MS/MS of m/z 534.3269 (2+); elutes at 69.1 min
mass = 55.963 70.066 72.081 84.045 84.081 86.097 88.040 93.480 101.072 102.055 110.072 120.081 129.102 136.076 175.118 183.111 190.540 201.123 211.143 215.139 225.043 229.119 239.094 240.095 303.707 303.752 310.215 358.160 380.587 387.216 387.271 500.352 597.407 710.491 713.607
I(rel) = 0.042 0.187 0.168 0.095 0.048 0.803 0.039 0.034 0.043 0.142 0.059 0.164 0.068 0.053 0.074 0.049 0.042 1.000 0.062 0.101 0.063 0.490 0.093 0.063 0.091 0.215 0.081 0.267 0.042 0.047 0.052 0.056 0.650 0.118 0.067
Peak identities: 175.12 y1, 387.27 y3, 500.35 y4, 597.41 y5, 710.49 y6, 229.12 b2, 358.16 b3, 88.04 a1, 201.12 a2, 211.14 internal LP, 70.07 Imm-P, 72.08 Imm-V, 84.05 Imm-E-H2O, 86.10 Imm-L/I, 102.06 Imm-E
ID: DLELPLVIR
Reliability: 99%
Modifications: none; Monoisotopic mass: 1066.6386 Da; Error: +0.6 ppm; Explained intensity: 74%; Bonds covered: 6 of 8; Precursor neutral mass: 1066.639 Da; Residues whose order the peaks leave open: D1-L2, V7-I8

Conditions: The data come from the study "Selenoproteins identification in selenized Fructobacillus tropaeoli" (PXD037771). The origin of the sample is Fructobacillus tropaeoli. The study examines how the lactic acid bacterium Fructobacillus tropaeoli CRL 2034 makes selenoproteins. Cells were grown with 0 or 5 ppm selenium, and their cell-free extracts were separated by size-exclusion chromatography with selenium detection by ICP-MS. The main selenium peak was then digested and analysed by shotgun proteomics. Experimental condition: strain: CRL 2034; material: cell-free extract; medium: MRSf; time: 24 h growth; extract: size-exclusion chromatography selenium peak fraction, trypsin digest. Protease for the digest: trypsin. Instrument = Q Exactive HF; fragmentation = HCD.